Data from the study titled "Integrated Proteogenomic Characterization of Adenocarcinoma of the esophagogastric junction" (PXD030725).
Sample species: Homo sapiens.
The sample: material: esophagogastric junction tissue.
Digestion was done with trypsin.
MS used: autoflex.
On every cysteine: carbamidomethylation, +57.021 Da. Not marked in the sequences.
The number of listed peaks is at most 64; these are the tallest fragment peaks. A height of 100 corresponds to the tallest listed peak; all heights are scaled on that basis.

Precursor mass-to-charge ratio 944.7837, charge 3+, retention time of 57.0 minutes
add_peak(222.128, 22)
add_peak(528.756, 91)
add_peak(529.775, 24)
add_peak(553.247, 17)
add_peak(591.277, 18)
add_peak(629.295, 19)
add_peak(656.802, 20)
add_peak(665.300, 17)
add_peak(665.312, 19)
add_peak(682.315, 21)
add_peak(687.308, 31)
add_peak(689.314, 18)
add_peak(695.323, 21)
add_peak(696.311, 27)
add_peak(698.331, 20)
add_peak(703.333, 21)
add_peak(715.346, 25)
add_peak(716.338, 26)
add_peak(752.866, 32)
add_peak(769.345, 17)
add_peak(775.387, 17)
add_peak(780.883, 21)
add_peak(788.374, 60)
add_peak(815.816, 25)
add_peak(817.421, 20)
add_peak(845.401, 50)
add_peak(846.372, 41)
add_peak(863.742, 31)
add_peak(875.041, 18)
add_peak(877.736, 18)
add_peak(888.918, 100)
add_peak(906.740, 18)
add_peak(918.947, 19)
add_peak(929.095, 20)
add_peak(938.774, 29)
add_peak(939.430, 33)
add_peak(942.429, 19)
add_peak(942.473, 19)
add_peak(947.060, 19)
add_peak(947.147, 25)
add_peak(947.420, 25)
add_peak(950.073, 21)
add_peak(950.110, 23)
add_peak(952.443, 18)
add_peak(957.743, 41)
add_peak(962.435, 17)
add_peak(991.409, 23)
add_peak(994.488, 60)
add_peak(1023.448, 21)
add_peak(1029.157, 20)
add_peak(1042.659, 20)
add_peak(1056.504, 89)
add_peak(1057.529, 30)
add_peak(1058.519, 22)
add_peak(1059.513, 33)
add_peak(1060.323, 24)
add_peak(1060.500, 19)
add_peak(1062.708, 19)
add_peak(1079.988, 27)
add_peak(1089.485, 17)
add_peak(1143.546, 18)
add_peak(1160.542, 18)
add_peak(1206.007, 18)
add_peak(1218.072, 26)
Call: VYKEEGDEPGSSLLANSPLMEDAPQR (0.90)
Mods: none; Molecular formula: C120H190N32O45S; Theoretical neutral mass: 2831.3284 Da; Error: +0.3 ppm; Matched intensity: 39%; Bond coverage: 7 of 25; Protein match: Small G protein signaling modulator 3 (SGSM3, Q96HU1); Location: 49-74; Precursor neutral mass: 2831.329 Da
Identified fragments: 715.346 (y6) | 846.372 (y7) | 1056.504 (y9) | 528.756 (y9++) | 1143.546 (y10) | 629.295 (y11++) | 696.311 (b13++) | 752.866 (b14++) | 788.374 (b15++) | 845.401 (b16++) | 888.918 (b17++) | 1059.513 (b20++) | 942.429 (y8-NH3) | 689.314 (b6-NH3) | 687.308 (b13-H2O++) | 938.774 (precursor-H2O+++)